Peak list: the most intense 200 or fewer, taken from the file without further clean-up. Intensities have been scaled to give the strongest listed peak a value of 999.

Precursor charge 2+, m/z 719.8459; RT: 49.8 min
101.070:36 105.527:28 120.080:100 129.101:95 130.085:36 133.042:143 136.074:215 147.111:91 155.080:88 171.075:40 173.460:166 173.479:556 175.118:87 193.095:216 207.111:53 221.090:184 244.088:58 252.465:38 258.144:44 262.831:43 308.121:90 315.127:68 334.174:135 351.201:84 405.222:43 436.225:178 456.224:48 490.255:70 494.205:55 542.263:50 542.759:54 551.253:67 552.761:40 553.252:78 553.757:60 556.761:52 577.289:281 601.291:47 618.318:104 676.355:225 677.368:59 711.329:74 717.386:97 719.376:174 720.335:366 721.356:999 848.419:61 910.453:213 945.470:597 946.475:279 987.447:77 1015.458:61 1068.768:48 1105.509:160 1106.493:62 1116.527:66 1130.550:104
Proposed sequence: YGIC(cam)PMVQSQQK - 0.99
Mods: carbamidomethylation on C4; Theoretical neutral mass: 1437.6745 Da; Precursor mass error: +1.9 ppm; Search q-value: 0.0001; Observed mass: 1437.677 Da; Stretches of unproven order: Y1-G2, S9-Q11
Ion assignments: 101.070 [immonium Q], 129.101 [y1-H2O], 130.085 [y1-NH3], 133.042 [immonium C(cam)], 136.074 [immonium Y], 147.111 [y1], 193.095 [a2], 221.090 [b2], 258.144 [y2-NH3], 334.174 [b3], 456.224 [internal PMVQ], 490.255 [y4], 494.205 [b4], 553.252 [y9 2+], 553.757 [y9 2+ isotope], 601.291 [y5-NH3], 618.318 [y5], 711.329 [p-NH3 2+], 717.386 [y6], 848.419 [y7], 945.470 [y8], 946.475 [y8 isotope], 1105.509 [y9]

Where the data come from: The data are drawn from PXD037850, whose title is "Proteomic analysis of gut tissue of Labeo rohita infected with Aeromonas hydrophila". Sample origin: Labeo rohita. Conditions of this sample: material: intestine tissue; treatment: vehicle (PBS injection); time: 48 hours post infection. Digestion: trypsin. These are HCD spectra acquired on Orbitrap Fusion.